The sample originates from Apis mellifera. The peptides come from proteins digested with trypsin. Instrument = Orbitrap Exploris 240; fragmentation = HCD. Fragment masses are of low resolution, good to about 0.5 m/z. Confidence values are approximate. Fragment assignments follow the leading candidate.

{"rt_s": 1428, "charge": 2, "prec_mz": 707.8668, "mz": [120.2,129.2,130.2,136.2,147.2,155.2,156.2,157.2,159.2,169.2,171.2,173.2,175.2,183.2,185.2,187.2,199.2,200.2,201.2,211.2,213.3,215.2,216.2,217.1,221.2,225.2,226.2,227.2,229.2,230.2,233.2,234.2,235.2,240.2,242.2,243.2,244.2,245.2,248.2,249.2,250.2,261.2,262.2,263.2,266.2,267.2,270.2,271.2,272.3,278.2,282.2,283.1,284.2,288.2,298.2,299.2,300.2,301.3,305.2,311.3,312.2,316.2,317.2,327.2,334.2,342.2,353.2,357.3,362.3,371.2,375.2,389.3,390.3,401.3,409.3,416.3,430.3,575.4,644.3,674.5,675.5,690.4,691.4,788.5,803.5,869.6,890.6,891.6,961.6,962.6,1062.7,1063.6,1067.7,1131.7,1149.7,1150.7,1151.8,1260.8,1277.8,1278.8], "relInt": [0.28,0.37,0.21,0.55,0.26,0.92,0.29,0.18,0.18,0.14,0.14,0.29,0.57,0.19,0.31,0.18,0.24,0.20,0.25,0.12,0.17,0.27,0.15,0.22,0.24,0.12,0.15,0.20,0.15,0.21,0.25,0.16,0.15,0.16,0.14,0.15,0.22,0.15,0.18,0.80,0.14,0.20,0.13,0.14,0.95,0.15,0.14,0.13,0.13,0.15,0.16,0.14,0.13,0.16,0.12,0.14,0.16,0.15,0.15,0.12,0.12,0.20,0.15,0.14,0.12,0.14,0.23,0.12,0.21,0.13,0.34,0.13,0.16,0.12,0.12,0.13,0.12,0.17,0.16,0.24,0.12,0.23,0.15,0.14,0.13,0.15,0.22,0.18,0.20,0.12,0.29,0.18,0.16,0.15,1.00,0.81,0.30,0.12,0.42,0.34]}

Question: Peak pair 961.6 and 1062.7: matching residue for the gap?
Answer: The gap comes to 101.1. The residue that fits is threonine (T), residue mass 101.0.

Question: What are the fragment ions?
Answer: 175.2 [y1 +R], 288.2 [y2 +L], 401.3 [y3 +L], 575.4 [y5 +SS], 674.5 [y6 +V], 803.5 [y7 +E], 890.6 [y8 +S], 961.6 [y9 +A], 1062.7 [y10 +T], 1149.7 [y11 +S], 1277.8 [y12 +Q], 266.2 [b2 +HQ], 353.2 [b3 +S], 270.2 [y2-H2O], 1131.7 [y11-H2O], 1260.8 [y12-NH3], 248.2 [b2-H2O], 249.2 [b2-NH3], 675.5 [y6 M+1], 962.6 [y9 M+1], 1063.6 [y10 M+1], 1150.7 [y11 M+1], 1278.8 [y12 M+1]

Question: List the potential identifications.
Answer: HQSTASEVSSLLR
Confidence: 99%

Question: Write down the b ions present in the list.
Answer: b2 and b3.

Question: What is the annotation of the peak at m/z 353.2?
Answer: Assignment for m/z 353.2: b3, i.e. the first 3 residues (HQS), charge 1+.

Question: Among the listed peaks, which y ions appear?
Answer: y1, y2, y3, y5, y6, y7, y8, y9, y10, y11 and y12.